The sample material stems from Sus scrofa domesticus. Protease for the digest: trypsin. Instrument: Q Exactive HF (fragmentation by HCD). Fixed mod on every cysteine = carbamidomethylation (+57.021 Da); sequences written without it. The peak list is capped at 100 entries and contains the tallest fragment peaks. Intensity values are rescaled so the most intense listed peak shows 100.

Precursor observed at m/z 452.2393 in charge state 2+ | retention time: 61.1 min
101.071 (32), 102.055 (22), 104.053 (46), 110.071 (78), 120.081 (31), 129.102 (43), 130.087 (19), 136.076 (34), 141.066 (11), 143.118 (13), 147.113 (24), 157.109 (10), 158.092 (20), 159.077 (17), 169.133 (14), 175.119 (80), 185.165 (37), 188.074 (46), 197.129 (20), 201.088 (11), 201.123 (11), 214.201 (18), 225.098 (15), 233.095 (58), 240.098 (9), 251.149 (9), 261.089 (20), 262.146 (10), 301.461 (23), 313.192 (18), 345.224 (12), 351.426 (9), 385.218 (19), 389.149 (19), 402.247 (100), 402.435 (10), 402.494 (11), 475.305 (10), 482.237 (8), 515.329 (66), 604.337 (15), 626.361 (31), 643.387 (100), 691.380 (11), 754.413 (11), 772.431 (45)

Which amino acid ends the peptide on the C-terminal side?
Arginine (R).

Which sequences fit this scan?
{"MEQLGGLR": "99%"}

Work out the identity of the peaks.
  643.387 y6
  402.247 y4
  175.119 y1
  515.329 y5
  233.095 a2
  104.053 M immonium
  772.431 y7
  101.071 Q immonium
  626.361 y6-NH3
  102.055 E immonium
  158.092 y1-NH3
  261.089 b2
  385.218 y4-NH3
  389.149 b3
  345.224 y3
  754.413 y7-H2O
  157.109 y1-H2O

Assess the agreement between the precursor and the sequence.
Since the calculated m/z is 452.2395, the error works out to -0.4 ppm.

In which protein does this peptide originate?
Laminin subunit beta-3 (A0A4X1THV0), residues 1034 to 1041 (not unique: other genes encoding it, 15).

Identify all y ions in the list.
y1, y3, y4, y5, y6 and y7.

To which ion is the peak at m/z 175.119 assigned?
The peak at m/z 175.119 belongs to y1, i.e. the last residue (R), charge 1+.